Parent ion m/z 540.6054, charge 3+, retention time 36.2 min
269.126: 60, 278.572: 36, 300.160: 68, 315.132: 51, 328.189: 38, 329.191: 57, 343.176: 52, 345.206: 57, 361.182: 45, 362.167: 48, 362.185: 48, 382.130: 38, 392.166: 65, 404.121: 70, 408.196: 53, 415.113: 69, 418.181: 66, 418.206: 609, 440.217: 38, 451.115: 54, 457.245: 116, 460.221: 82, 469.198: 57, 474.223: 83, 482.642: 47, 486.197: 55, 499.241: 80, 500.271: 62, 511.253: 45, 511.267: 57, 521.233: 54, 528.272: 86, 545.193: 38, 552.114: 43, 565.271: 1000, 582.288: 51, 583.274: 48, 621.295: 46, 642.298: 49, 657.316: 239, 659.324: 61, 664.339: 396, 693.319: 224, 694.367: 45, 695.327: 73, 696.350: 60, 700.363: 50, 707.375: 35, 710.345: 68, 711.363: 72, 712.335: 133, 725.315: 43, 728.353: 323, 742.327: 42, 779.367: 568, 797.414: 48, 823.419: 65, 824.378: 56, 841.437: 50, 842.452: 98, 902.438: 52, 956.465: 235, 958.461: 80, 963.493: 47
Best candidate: TLQNAEAIDVFGEGR
Match probability: 99%
Mods: none | Chemical formula: C69H110N20O25 | Calculated mass: 1618.7951 Da | Matched intensity: 60% | Bonds covered: 9 of 14 | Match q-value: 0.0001 | Protein match: TonB dependent receptor (CCNA_03615, A0A0H3CDK2) | Location: 383-397 | Measured neutral mass: 1618.794 Da | Residues the ladder does not order: T1-N4, E13-R15
Marked peaks:
- 315.132: internal NAE
- 343.176: y(3)-H2O
- 361.182: y(3)
- 418.206: y(4)
- 440.217: b(4)-NH3
- 457.245: b(4)
- 511.253: b(5)-NH3
- 528.272: b(5)
- 565.271: y(5)
- 582.288: y(11)++
- 657.316: b(6)
- 664.339: y(6)
- 700.363: a(7)
- 710.345: b(7)-H2O
- 728.353: b(7)
- 779.367: y(7)
- 823.419: b(8)-H2O
- 841.437: b(8)
- 956.465: b(9)
- 963.493: y(9)

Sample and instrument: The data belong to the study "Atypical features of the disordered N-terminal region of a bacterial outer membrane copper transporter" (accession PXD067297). Species sampled: Caulobacter vibrioides NA1000. Sample conditions: strain: NA1000; medium: PYE. The peptides come from proteins digested with trypsin. Data acquired on timsTOF Pro.